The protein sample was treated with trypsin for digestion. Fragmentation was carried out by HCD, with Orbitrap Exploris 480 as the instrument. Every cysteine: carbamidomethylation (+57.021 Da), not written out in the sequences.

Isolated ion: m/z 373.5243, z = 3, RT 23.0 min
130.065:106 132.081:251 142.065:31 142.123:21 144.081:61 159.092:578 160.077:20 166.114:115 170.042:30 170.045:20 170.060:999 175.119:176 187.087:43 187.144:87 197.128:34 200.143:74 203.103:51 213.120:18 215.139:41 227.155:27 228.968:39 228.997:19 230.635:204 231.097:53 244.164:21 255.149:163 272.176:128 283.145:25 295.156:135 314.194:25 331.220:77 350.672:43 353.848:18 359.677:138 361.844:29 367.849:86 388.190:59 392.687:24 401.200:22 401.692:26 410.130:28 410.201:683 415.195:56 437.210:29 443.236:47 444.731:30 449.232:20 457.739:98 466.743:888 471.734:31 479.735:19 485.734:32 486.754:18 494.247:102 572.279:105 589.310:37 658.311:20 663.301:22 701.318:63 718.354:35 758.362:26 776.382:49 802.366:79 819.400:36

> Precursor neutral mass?
(m/z − 1.00728) × 3 = 1117.551 Da.

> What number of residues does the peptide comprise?
It contains 8 residues.

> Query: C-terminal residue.
R, that is, arginine.

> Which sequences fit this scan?
WLTEEERR
Match confidence: 99%

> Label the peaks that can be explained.
159.092 -> immonium W | 166.114 -> y(2)^2+ | 175.119 -> y(1) | 187.144 -> int(LT-28) | 197.128 -> int(LT-18) | 203.103 -> int(TE-28) | 215.139 -> int(LT) | 230.635 -> y(3)^2+ | 231.097 -> int(TE) | 272.176 -> a(2) | 295.156 -> y(4)^2+ | 314.194 -> y(2)-17 | 331.220 -> y(2) | 350.672 -> y(5)-18^2+ | 359.677 -> y(5)^2+ | 367.849 -> prec-17^3+ | 401.200 -> y(6)-18^2+ | 401.692 -> y(6)-17^2+ | 410.201 -> y(6)^2+ | 415.195 -> int(EER) | 443.236 -> y(3)-17 | 457.739 -> y(7)-18^2+ | 466.743 -> y(7)^2+ | 572.279 -> y(4)-17 | 589.310 -> y(4) | 701.318 -> y(5)-17 | 718.354 -> y(5) | 802.366 -> y(6)-17 | 819.400 -> y(6)